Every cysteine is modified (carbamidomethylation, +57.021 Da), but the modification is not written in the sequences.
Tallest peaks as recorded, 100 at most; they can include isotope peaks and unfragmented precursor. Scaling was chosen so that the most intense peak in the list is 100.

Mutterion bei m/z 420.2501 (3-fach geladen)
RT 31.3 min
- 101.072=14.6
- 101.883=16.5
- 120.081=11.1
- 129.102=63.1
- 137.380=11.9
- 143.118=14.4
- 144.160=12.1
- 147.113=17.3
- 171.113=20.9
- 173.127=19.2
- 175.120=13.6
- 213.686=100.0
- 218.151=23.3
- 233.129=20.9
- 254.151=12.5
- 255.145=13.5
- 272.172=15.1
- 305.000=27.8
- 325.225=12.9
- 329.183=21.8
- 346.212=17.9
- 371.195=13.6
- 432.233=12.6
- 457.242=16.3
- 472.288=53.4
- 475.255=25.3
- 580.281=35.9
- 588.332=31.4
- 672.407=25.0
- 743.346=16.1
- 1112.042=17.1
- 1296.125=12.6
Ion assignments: 101.072 [Q immonium], 129.102 [y1-H2O], 147.113 [y1], 218.151 [y2], 325.225 [b3-H2O], 329.183 [y3-NH3], 346.212 [y3], 371.195 [internal QLE], 457.242 [y4-H2O], 475.255 [y4], 588.332 [y5]
Assignment: TKLLSQLEQAK, probability 99%
Mass error: -0.6 ppm
Share of listed intensity explained: 35%
Bonds covered: 5 of 10
Protein: PspA protein (pspA, P9WHP5)
Taxon: Mycobacterium tuberculosis
Order not shown by the fragments: T1-Q6

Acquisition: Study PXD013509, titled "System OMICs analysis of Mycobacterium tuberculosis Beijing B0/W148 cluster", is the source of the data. The material is from Mycobacterium tuberculosis. Cleaved with trypsin. For these measurements the instrument was Q Exactive.